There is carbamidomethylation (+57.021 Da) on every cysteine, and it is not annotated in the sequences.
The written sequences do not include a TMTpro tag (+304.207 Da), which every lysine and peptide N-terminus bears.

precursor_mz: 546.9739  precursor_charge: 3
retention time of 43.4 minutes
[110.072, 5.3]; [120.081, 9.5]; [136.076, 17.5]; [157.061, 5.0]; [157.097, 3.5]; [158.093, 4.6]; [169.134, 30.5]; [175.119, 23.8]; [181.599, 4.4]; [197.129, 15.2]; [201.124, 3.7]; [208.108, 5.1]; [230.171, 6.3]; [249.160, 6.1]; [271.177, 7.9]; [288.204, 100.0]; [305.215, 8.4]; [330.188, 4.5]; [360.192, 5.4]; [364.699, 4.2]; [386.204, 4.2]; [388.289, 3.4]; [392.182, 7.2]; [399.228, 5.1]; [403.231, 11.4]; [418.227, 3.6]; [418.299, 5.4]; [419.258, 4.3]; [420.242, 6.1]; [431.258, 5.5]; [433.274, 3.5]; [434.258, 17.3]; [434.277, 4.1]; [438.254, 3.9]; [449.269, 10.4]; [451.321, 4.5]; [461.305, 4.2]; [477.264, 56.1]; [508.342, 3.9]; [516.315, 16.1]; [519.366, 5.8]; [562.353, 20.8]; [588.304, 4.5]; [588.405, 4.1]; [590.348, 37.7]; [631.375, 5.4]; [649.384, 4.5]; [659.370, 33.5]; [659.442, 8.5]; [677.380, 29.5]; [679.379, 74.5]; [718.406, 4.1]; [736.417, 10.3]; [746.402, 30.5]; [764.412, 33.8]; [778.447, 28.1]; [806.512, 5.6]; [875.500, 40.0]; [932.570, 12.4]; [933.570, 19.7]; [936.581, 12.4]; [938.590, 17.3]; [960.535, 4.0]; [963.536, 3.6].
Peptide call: S(fo)GLSSPVYIDLR
Estimated confidence: 0.80
Other candidates: SGLS(fo)SPVYIDLR (prob. 0.10)
The doubt is over which residue is modified.
Protein match: Uridine 5'-monophosphate synthase (Umps, P13439); Protein positions: 30-41; Protein's organism: Mus musculus
Annotation (first sequence):
  288.204 y2
  679.379 y5
  477.264 b2
  875.500 y7
  590.348 b3
  764.412 b5
  659.370 b4-18
  169.134 internal PV-28
  746.402 b5-18
  677.380 b4
  778.447 y6
  175.119 y1
  562.353 a3
  136.076 imm(Y)
  516.315 y4
  197.129 internal PV
  403.231 y3
  449.269 a2
  736.417 a5
  305.215 whole tag
  271.177 y2-17
  392.182 internal YID
  420.242 b1
  360.192 internal PVY
  158.093 y1-17
  649.384 a4
  588.304 internal PVYID
  386.204 y3-17
  960.535 b7
  438.254 y7(2+)
  201.124 internal LS

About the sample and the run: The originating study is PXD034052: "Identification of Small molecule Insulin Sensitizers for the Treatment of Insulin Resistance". The material is from Mus musculus. The study develops a luminescence-based high-throughput assay for GLUT4 translocation and identifies a small-molecule insulin sensitizer that acts through Unc119 proteins, independently of PPAR. Proteomics samples were TMTpro 16-plex labelled, pooled and fractionated, so each run holds a mix of conditions. Sample conditions: multiplex: pooled TMTpro-16plex channels of mixed experimental conditions. Protein cleavage by trypsin. Fragmentation was carried out by HCD, with Orbitrap Eclipse as the instrument.